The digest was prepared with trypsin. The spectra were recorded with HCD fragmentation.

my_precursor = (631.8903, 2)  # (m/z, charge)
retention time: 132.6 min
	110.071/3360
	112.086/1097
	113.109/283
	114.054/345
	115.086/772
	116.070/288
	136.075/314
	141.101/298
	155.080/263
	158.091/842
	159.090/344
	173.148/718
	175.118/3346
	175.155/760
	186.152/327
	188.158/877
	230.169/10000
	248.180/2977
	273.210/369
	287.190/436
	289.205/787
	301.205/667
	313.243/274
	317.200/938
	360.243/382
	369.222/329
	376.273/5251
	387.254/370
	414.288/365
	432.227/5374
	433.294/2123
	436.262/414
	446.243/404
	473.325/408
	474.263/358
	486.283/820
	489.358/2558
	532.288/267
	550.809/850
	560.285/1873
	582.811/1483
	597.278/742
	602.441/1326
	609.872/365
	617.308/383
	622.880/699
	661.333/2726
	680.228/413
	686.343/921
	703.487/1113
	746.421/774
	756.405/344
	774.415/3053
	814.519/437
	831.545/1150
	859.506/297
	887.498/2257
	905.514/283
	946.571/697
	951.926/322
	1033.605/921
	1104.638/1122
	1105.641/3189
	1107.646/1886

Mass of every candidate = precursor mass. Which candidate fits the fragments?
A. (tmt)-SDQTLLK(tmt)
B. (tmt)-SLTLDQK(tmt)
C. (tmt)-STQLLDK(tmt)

(tmt)-SDQTLLK(tmt) (A). b and y ions matched to peaks: 12 for A, 4 for B and 4 for C.

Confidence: almost certain
Fragment matches: whole tag = 230.169, b2 = 432.227, y1 = 376.273, b5 = 774.415, b4 = 661.333, y2 = 489.358, b6 = 887.498, b3 = 560.285, y3 = 602.441, y5 = 831.545, y4 = 703.487, b1 = 317.200, a1 = 289.205, a5 = 746.421, p-18(2+) = 622.880, y6 = 946.571, y5-17 = 814.519, b5-18 = 756.405, a6 = 859.506, a3 = 532.288